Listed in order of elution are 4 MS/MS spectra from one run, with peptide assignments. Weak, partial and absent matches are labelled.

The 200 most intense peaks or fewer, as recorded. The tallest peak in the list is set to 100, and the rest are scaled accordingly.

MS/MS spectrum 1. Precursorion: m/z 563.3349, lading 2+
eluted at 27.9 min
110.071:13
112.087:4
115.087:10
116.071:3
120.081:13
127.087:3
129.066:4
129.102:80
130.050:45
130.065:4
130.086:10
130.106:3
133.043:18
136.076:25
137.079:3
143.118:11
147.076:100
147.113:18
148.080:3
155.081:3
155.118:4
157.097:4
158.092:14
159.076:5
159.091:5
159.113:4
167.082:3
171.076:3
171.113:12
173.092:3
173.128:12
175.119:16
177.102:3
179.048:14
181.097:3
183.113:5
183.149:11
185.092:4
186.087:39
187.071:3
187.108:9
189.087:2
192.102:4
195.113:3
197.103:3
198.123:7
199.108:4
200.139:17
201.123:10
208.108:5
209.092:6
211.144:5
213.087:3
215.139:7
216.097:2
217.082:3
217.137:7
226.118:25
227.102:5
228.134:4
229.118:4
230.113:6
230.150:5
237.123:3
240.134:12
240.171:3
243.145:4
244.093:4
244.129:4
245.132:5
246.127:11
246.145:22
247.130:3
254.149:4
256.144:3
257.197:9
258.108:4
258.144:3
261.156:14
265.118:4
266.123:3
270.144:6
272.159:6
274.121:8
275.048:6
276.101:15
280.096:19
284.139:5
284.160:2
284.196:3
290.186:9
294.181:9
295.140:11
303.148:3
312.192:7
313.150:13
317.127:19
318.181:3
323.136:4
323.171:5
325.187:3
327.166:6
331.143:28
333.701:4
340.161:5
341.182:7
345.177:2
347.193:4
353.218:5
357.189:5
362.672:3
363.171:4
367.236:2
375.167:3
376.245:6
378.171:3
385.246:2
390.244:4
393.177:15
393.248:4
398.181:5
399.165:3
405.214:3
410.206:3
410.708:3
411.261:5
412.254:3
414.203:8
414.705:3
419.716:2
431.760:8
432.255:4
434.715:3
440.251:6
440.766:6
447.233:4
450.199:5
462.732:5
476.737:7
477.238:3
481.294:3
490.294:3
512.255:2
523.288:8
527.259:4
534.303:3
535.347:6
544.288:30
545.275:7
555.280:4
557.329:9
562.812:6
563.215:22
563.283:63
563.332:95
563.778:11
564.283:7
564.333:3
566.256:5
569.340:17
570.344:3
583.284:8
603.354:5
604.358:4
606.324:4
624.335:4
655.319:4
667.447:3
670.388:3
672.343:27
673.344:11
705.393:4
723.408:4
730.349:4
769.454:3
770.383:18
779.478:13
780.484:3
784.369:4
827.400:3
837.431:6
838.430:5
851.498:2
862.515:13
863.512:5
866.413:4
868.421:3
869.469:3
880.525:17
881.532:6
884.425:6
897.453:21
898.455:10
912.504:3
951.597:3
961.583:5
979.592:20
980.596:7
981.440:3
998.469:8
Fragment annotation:
- y1+, 147.076
- y2+, 246.145
- y3+, 347.193
- y5+, 557.329
- y8+, 869.469
- b2+, 257.197
- b5+, 569.340
- b6++, 333.701
- b7+, 779.478
- b7++, 390.244
- b8+, 880.525
- b8++, 440.766
- b9+, 979.592
- y1-H2O+, 129.066
- y1-NH3+, 130.050
- y2-H2O+, 228.134
- y2-NH3+, 229.118
- b2-NH3+, 240.171
- b6-NH3++, 325.187
- b8-H2O+, 862.515
- b8-H2O++, 431.760
- b8-NH3++, 432.255
- b9-H2O+, 961.583
- b9-H2O++, 481.294
- a9+, 951.597
- precursor++, 563.332
- int(PIT-H2O), 294.181
- int(PSQ-H2O), 295.140
- int(PIT), 312.192
- int(PSQ), 313.150
- int(PSQP), 410.206
- int(PITV), 411.261
- int(QPIT), 440.251
- int(PSQPI), 523.288
- int(PSQPIT), 624.335
- y1+ iso1, 148.080
- b5+ iso1, 570.344
- b7+ iso1, 780.484
- b8-H2O+ iso1, 863.512
- b8+ iso1, 881.532
- b9+ iso1, 980.596
Rank 1: KKPSQPITVQ
Estimated confidence: 0.98
Other contenders: none
Formula: C50H88N14O15 | Calculated mass: 1124.6554 Da | Precursor mass error: -0.1 ppm | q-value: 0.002 | Protein: Calpain-5 (CAPN5, F1MQD1) | Organism: Bos taurus | Neutral mass: 1124.655 Da | Order not shown by the fragments: P3-Q5

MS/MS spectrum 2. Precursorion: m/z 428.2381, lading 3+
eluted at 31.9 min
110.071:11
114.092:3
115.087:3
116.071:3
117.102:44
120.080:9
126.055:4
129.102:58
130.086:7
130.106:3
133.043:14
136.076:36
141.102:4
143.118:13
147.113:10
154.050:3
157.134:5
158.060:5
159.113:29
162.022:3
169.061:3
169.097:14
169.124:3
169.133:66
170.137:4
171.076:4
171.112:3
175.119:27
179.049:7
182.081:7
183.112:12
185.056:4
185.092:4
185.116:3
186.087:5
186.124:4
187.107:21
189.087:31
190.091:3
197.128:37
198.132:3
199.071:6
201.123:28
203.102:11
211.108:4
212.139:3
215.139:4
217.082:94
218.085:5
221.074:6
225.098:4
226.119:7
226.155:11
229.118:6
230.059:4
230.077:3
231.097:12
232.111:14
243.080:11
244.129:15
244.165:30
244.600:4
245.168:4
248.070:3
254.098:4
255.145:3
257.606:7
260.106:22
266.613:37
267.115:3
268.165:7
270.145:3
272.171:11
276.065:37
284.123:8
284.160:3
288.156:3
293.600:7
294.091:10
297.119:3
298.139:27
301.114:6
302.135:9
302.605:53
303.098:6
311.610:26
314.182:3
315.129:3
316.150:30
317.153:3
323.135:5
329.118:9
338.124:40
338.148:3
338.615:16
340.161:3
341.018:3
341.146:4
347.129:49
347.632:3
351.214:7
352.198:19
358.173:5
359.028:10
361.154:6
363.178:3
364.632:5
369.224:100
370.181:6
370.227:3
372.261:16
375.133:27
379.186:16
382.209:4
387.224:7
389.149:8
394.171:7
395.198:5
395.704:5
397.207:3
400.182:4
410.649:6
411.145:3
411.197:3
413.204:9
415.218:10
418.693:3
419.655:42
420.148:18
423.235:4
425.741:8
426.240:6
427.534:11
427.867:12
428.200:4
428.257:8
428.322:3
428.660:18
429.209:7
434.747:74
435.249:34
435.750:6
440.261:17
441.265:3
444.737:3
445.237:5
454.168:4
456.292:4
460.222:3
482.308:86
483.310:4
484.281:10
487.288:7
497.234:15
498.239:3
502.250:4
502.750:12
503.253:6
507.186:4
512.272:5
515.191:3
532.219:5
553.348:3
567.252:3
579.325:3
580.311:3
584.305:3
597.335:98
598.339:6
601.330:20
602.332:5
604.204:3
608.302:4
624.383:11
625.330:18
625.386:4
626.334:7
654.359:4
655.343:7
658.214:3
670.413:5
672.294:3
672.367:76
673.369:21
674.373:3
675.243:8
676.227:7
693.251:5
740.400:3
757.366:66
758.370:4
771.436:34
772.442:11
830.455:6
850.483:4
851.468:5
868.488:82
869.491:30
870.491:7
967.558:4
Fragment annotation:
- y1+, 147.113
- y2+, 244.165
- y3+, 372.261
- y4+, 487.288
- y5+, 601.330
- y6+, 672.367
- y7+, 771.436
- y8+, 868.488
- y8++, 434.747
- y9+, 967.558
- y9++, 484.281
- b2+, 187.107
- b3+, 316.150
- b4+, 415.218
- b5+, 512.272
- y1-H2O+, 129.102
- y1-NH3+, 130.086
- y2-H2O+, 226.155
- y5-NH3+, 584.305
- y6-H2O+, 654.359
- y6-NH3+, 655.343
- y8-H2O+, 850.483
- y8-NH3+, 851.468
- y8-H2O++, 425.741
- b2-H2O+, 169.097
- b3-H2O+, 298.139
- b4-H2O+, 397.207
- a2+, 159.113
- a3+, 288.156
- a4+, 387.224
- int(PVA), 268.165
- int(AND), 301.114
- int(NDK), 358.173
- int(PVAN), 382.209
- int(VAND), 400.182
- int(SEVP), 413.204
- int(ANDK), 429.209
- int(PVAND), 497.234
- int(PVANDK), 625.330
- y1-H2O+ iso1, 130.106
- y2+ iso1, 245.168
- b3+ iso1, 317.153
- y8-H2O++ iso1, 426.240
- y8++ iso1, 435.249
- y8++ iso2, 435.750
- int(PVAND) iso1, 498.239
- y5+ iso1, 602.332
- int(PVANDK) iso1, 626.334
- y6+ iso1, 673.369
- y6+ iso2, 674.373
- y7+ iso1, 772.442
- y8+ iso1, 869.491
- y8+ iso2, 870.491
Rank 1: VSEVPVANDKPK
Estimated confidence: 0.99
Other contenders: none
Formula: C56H95N15O19 | Calculated mass: 1281.6929 Da | Precursor mass error: -0.3 ppm | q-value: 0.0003 | Protein: Transporter (SLC6A1, A0AAF6DMF8) | Organism: Bos taurus | Neutral mass: 1281.692 Da | Order not shown by the fragments: V1-S2

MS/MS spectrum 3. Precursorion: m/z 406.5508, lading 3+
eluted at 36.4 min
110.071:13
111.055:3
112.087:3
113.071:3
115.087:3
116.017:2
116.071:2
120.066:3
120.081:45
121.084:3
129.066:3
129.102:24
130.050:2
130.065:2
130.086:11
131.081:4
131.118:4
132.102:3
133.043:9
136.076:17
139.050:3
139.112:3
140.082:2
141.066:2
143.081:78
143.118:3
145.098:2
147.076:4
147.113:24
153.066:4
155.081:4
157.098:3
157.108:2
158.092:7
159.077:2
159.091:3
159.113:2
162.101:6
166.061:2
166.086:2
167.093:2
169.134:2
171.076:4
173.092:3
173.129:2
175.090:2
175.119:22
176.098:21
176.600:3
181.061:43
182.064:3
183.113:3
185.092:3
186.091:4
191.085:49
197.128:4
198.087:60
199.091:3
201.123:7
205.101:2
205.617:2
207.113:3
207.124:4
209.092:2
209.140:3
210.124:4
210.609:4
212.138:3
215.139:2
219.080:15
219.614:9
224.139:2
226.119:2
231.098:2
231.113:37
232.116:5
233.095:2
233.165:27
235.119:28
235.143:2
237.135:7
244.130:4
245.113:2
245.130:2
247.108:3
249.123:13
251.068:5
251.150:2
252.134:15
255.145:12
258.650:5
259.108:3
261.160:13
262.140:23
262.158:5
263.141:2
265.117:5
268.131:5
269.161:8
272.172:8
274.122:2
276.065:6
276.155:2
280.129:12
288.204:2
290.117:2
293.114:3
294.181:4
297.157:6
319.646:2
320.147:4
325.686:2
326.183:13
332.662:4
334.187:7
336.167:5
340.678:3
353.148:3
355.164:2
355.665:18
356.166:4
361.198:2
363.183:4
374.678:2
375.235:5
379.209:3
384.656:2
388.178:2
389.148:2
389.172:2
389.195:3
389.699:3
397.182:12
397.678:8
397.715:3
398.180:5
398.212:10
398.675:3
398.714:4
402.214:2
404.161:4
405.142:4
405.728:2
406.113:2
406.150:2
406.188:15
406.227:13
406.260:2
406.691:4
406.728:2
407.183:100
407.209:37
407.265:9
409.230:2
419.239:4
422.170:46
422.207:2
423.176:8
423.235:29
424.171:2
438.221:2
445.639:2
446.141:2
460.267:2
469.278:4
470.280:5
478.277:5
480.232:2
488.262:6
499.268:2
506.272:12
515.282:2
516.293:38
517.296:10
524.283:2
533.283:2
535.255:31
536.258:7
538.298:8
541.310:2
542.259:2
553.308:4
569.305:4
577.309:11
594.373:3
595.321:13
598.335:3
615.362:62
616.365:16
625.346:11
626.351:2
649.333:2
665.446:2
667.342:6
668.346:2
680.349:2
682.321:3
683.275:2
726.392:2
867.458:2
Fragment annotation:
- y1+, 175.119
- y2+, 288.204
- y3+, 375.235
- y4+, 538.298
- y5+, 667.342
- y7+, 867.458
- b2++, 176.098
- b3+, 438.221
- b3++, 219.614
- b4++, 276.155
- b5+, 680.349
- b5++, 340.678
- b6++, 422.207
- y1-H2O+, 157.108
- y1-NH3+, 158.092
- y5-H2O+, 649.333
- b2-H2O++, 167.093
- b3-H2O++, 210.609
- immonium H, 110.071
- immonium R-NH3, 112.087
- immonium Y, 136.076
- b2++ iso1, 176.600
- y5+ iso1, 668.346
Rank 1: RH(cam)SLEYSLR
Estimated confidence: 0.35
Other contenders: none
Neutral mass: 1216.631 Da

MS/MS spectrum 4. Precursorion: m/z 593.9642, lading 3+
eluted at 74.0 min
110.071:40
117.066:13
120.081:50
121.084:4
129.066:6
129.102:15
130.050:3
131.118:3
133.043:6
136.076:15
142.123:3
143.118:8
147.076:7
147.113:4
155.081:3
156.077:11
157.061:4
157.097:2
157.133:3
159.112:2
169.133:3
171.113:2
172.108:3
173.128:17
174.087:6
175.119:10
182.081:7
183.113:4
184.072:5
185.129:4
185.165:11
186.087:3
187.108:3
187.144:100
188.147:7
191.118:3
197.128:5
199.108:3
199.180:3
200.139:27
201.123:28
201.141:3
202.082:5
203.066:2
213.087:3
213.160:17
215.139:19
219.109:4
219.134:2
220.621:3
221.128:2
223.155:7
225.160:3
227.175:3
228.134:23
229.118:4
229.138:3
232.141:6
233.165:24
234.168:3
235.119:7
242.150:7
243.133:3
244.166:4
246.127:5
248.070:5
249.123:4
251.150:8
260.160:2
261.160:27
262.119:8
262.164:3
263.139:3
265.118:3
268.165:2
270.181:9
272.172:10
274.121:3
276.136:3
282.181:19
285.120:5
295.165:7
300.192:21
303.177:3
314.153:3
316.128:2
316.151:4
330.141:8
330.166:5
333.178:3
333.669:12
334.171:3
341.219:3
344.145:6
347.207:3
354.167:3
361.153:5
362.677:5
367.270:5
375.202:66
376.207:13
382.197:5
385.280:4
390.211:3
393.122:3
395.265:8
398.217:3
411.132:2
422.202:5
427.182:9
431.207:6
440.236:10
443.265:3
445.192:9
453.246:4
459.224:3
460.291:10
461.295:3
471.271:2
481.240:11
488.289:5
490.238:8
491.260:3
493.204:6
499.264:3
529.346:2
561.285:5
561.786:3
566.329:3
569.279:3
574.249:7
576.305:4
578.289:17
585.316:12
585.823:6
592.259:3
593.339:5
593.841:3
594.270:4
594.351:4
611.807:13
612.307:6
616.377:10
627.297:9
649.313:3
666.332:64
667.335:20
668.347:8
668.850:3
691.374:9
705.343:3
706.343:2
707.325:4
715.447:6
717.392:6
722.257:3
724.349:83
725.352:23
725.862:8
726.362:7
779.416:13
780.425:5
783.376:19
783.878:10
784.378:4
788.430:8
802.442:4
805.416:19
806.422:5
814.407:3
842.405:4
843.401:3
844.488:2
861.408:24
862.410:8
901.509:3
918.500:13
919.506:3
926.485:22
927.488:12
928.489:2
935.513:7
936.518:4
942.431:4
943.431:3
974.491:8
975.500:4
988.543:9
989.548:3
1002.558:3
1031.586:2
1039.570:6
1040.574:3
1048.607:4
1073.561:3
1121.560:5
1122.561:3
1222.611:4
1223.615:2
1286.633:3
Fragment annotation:
- y1+, 175.119
- y5+, 490.238
- y6+, 627.297
- y6++, 314.153
- y7+, 724.349
- y7++, 362.677
- y8+, 861.408
- y8++, 431.207
- y9+, 974.491
- y10+, 1121.560
- y10++, 561.285
- y11+, 1222.611
- y11++, 611.807
- y12++, 668.347
- y14++, 783.376
- b2+, 215.139
- b3+, 330.166
- b4+, 445.192
- y7-NH3+, 707.325
- y7-NH3++, 354.167
- y8-H2O++, 422.202
- b2-H2O+, 197.128
- b4-H2O+, 427.182
- a2+, 187.144
- int(GGNS), 316.128
- int(LDD), 344.145
- int(FLH), 398.217
- int(TFLH), 499.264
- immonium H, 110.071
- immonium F, 120.081
- immonium F iso1, 121.084
- a2+ iso1, 188.147
- y10++ iso1, 561.786
- y11++ iso1, 612.307
- y12++ iso1, 668.850
- y7+ iso1, 725.352
- y7+ iso2, 726.362
- y14++ iso1, 783.878
- y14++ iso2, 784.378
- y8+ iso1, 862.410
- y9+ iso1, 975.500
- y10+ iso1, 1122.561
- y11+ iso1, 1223.615
Rank 1: TLDDITFLHPHGGNSR
Estimated confidence: 0.99
Other contenders: none
Formula: C77H118N24O25 | Calculated mass: 1778.8700 Da | Precursor mass error: +0.4 ppm | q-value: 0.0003 | Protein: Retinal guanylyl cyclase 1 (GUCY2D, P55203) | Organism: Bos taurus | Neutral mass: 1778.871 Da | Order not shown by the fragments: T1-L2, G12-S15

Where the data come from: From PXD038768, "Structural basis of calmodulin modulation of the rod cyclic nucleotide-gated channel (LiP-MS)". The sample is from Bos taurus. Sample details: material: rod outer segment membranes. Enzymatic digestion was performed using trypsin. Acquired on Orbitrap Exploris 480 with HCD.